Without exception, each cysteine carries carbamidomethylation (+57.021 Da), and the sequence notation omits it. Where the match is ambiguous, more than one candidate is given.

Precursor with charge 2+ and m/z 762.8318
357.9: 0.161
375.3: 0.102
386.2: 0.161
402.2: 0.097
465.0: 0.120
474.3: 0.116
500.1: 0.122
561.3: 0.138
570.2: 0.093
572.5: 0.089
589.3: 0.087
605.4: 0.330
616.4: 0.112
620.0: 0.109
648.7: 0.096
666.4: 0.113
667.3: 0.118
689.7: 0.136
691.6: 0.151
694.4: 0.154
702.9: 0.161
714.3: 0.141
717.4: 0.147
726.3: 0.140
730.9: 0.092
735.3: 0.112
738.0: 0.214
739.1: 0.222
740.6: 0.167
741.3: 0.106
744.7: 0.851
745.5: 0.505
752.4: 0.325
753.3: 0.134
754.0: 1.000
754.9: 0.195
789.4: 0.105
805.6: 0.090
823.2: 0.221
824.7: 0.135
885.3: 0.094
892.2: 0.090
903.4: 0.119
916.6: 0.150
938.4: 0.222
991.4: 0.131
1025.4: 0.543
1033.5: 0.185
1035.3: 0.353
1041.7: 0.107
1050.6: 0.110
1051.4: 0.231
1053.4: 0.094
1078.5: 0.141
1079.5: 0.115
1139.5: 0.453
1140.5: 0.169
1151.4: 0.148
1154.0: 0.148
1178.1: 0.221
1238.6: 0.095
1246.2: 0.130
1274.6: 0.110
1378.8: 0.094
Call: GDNVNSDAFDDISR
Reliability: confident
Monoisotopic mass: 1523.6488 Da | Precursor mass error: +0.1 ppm | Explained intensity: 35% | Backbone bonds with an ion: 8 of 13 | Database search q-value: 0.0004 | Observed mass: 1523.649 Da | Residues the ladder does not order: G1-N3, D7-A8, I12-R14
Ion assignments: {"parent-H2O++": 754.0, "y(9)": 1025.4, "y(10)": 1139.5, "b(10)": 1035.3, "y(5)": 605.4, "y(6)": 752.4, "y(8)": 938.4, "y(10) M+1": 1140.5, "b(4)": 386.2, "y(6) M+1": 753.3, "b(5)": 500.1, "y(11)++": 620.0, "y(3)": 375.3, "y(11)": 1238.6, "b(6)-NH3": 570.2}

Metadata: Sample origin: Ceratopteris richardii. Experimental condition: run type: fraction series; material: frond extract; extract: native extract, size exclusion chromatography. Enzyme: trypsin. The measurements were made on Orbitrap Fusion. The fragment scans are low resolution (about ±0.5 m/z).